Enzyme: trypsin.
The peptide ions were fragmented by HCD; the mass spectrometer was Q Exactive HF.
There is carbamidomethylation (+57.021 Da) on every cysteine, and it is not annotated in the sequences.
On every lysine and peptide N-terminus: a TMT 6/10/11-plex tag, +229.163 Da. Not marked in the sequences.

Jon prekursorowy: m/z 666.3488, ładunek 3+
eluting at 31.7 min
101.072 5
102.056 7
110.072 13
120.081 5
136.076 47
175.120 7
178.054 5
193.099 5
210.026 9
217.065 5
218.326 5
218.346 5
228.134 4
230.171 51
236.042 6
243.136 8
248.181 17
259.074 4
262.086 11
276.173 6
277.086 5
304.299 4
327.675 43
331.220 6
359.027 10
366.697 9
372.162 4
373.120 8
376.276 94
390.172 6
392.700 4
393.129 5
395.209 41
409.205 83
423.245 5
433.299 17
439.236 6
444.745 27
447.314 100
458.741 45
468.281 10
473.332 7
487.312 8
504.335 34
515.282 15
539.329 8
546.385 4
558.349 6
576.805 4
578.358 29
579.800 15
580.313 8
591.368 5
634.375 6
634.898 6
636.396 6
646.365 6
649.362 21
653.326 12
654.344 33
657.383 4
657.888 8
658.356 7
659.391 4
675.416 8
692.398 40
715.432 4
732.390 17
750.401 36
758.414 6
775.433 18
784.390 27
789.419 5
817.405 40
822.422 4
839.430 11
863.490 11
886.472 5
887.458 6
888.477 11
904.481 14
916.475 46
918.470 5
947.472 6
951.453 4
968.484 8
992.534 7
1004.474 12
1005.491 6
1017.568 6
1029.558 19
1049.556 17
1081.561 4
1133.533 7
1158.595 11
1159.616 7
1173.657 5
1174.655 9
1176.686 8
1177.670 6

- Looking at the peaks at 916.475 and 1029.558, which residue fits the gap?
  Subtraction gives 113.083, which matches the residue mass of leucine or isoleucine (L/I) (113.084).

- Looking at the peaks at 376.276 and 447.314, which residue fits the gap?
  The match is alanine (A): gap 71.038, residue mass 71.037.

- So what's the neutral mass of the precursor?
  In daltons, 1996.025, from (m/z − 1.00728) × 3.

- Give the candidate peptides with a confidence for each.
  THADYVLEM(+15.99)NMAK
Chance of being right: 99%

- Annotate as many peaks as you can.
  447.314 y2+ | 376.276 y1+ | 409.205 b5++ | 230.171 whole tag | 136.076 immonium Y | 916.475 b6+ | 458.741 b6++ | 327.675 b4++ | 817.405 b5+ | 692.398 y4+ | 654.344 b4+ | 578.358 y3+ | 1029.558 b7+ | 775.433 y5-CH4SO+ | 579.800 b8++ | 515.282 b7++ | 904.481 y6-CH4SO+ | 110.072 immonium H | 653.326 b9++ | 1158.595 b8+ | 839.430 y5+ | 888.477 a6+ | 262.086 internal-M(+15.99)N | 468.281 b2+ | 243.136 internal-LE | 968.484 y6+ | 102.056 immonium E | 331.220 b1+ | 390.172 internal-LEM(+15.99) | 1017.568 y7-CH4SO+ | 277.086 internal-EM(+15.99) | 393.129 internal-M(+15.99)NM | 1081.561 y7+ | 259.074 internal-EM(+15.99)-H2O | 372.162 internal-LEM(+15.99)-H2O | 951.453 y6-NH3+

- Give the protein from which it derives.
  Thimet oligopeptidase (Thop1, P24155), residues 274 to 286.

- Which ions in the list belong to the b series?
  b1, b2, b4, b5, b6, b7, b8 and b9.

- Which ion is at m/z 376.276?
  m/z 376.276, ion y1+, the last residue (K), charge 1+.

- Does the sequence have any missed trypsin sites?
  None.